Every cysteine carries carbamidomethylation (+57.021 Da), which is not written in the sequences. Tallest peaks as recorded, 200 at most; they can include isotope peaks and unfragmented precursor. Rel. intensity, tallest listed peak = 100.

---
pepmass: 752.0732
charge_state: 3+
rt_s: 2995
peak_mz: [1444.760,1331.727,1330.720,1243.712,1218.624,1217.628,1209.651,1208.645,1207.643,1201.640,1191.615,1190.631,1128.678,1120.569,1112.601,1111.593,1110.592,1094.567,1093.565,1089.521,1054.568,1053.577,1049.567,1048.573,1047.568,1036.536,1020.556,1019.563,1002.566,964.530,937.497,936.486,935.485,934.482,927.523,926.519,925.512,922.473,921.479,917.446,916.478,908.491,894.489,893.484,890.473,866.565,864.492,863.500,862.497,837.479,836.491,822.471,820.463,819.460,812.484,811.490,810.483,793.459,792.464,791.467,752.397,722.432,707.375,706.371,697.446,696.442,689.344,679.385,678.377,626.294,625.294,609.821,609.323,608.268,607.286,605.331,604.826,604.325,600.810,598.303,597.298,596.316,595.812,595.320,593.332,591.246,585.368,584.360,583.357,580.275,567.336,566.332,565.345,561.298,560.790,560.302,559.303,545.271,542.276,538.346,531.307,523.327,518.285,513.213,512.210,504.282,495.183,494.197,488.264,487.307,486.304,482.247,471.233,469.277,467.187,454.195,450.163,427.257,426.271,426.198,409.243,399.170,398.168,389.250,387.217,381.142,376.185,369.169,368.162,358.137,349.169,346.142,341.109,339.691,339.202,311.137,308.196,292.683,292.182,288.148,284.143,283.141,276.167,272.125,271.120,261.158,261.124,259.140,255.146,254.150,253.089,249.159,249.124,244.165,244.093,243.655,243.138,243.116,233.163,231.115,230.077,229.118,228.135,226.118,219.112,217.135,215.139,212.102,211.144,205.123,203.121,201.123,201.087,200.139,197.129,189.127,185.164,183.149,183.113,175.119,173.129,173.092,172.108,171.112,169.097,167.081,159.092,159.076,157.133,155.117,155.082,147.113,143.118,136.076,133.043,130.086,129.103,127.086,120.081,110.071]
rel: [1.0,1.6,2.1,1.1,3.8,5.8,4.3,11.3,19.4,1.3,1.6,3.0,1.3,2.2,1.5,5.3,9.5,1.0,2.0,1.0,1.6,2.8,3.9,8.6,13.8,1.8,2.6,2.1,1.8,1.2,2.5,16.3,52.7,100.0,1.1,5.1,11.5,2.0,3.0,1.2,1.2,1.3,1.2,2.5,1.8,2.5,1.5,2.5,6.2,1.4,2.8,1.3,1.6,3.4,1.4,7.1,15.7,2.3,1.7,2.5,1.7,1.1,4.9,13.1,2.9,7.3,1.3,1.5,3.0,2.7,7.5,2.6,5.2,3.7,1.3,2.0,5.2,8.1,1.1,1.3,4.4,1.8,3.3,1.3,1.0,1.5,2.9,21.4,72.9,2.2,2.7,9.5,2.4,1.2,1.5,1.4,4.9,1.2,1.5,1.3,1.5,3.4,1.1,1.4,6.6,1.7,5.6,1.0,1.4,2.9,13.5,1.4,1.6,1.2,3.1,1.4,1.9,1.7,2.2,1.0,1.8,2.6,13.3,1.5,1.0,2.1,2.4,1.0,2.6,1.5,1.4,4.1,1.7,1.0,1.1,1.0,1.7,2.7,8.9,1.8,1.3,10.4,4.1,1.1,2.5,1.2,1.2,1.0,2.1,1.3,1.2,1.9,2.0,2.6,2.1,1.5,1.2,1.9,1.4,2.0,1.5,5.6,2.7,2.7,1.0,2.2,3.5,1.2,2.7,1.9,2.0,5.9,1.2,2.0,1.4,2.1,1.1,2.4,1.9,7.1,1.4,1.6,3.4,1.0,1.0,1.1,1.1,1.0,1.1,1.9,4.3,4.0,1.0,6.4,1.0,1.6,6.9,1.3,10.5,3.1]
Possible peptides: {"MRVTAFLDIPGQDNLPPLTR": "high"}
Modifications: none; Matched intensity: 76%; Bond coverage: 18 of 19
Peak identities: 120.081 Imm-F; 127.086 int. PG-CO; 155.082 int. PG; 173.092 int. TA; 173.129 int. VT-CO; 175.119 y1; 183.113 int. VT-H2O; 183.149 int. IP-CO; 197.129 int. LT-H2O; 200.139 int. NL-CO; 201.123 int. VT; 211.144 int. IP; 215.139 int. LT; 219.112 int. AF; 228.135 int. NL; 229.118 int. LD; 230.077 int. DN; 233.163 int. FL-CO; 243.655 y4^2+; 244.093 int. QD; 259.140 y2-NH3; 261.158 int. FL; 271.120 b2-NH3; 272.125 b2-NH3 isotope; 276.167 y2; 283.141 int. PGQ; 284.143 int. PGQ isotope; 288.148 b2; 292.182 y5^2+; 292.683 y5^2+ isotope; 308.196 int. LPP; 358.137 int. QDN; 376.185 int. FLD; 387.217 b3; 389.250 y3; 398.168 int. PGQD; 399.170 int. PGQD isotope; 409.243 int. PPLT; 469.277 y4-NH3; 471.233 b4-NH3; 486.304 y4; 487.307 y4 isotope; 488.264 b4; 512.210 int. PGQDN; 513.213 int. PGQDN isotope; 518.285 y9-H2O^2+; 531.307 a5; 542.276 b5-NH3; 559.303 b5; 560.302 b5 isotope; 565.345 y5-H2O; 566.332 y5-NH3; 567.336 y5-NH3 isotope; 583.357 y5; 584.360 y5 isotope; 585.368 y5 2nd isotope; 595.320 y11-H2O^2+; 595.812 y11-NH3^2+; 596.316 y11-NH3^2+ isotope; 604.325 y11^2+; 604.826 y11^2+ isotope; 605.331 y11^2+ 2nd isotope; 625.294 int. PGQDNL; 626.294 int. PGQDNL isotope; 678.377 a6; 679.385 a6 isotope; 689.344 b6-NH3; 696.442 y6; 697.446 y6 isotope; 706.371 b6; 707.375 b6 isotope; 793.459 y7-NH3; 810.483 y7; 811.490 y7 isotope; 819.460 b7; 820.463 b7 isotope; 908.491 y8-NH3; 916.478 b8-H2O; 925.512 y8; 926.519 y8 isotope; 927.523 y8 2nd isotope; 934.482 b8; 935.485 b8 isotope; 936.486 b8 2nd isotope; 937.497 b8 3rd isotope; 1036.536 y9-NH3; 1047.568 b9; 1048.573 b9 isotope; 1049.567 b9 2nd isotope; 1053.577 y9; 1093.565 y10-NH3; 1094.567 y10-NH3 isotope; 1110.592 y10; 1111.593 y10 isotope; 1112.601 y10 2nd isotope; 1201.640 b11; 1207.643 y11; 1208.645 y11 isotope; 1209.651 y11 2nd isotope

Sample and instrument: Conditions of this sample: run type: standard. The fragmentation method was HCD. Sample: chemically synthesised peptides.